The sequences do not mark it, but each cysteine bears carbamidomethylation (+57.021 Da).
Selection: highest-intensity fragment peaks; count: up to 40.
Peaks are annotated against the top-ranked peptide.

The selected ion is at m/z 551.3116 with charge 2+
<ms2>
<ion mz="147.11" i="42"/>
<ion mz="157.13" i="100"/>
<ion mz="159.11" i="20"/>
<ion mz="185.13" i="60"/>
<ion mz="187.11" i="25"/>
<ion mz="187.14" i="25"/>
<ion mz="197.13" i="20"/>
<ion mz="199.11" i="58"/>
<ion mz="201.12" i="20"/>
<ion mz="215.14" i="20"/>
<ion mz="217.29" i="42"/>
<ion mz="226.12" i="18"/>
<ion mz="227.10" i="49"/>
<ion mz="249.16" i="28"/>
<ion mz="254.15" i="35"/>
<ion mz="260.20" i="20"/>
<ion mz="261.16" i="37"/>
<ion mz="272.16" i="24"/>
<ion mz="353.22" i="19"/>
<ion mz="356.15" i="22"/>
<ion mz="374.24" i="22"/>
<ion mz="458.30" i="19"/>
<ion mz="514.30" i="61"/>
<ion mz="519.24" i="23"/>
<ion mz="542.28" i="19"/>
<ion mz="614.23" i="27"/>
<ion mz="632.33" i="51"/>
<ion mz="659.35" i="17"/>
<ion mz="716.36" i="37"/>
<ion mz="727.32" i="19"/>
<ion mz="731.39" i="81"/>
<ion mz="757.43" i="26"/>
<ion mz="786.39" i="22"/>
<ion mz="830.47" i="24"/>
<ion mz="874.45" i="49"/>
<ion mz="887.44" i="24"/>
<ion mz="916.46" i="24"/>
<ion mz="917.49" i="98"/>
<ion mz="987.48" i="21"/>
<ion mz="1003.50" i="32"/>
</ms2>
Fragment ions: y1 +K = 147.11, y4 +EQD = 519.24, y5 +L = 632.33, y6 +V = 731.39, y7 +V = 830.47, y8 +S = 917.49, b2 +AL = 185.13, b3 +S = 272.16, b3-H2O = 254.15, b4-H2O = 353.22, a2 = 157.13, internal SV-CO = 159.11, internal SV = 187.11, internal LS = 201.12
Rank 1: ALSVVLEQDK (prob. 0.99)
Modifications: none | Formula: C48H84N12O17 | Mass error: +0.8 ppm | Share of listed intensity explained: 45% | Protein: HBS1-like protein (HBS1L, Q2KHZ2) | Species: Bos taurus | Order taken from the database: A1-L2, E7-D9

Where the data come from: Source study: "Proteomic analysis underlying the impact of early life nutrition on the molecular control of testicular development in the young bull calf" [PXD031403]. Source species: Bos taurus. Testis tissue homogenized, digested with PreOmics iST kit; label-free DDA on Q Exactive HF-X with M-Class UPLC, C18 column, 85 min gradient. Conditions of this sample: material: testes parenchyma. Protease used: trypsin. The technique used to fragment the peptides was HCD.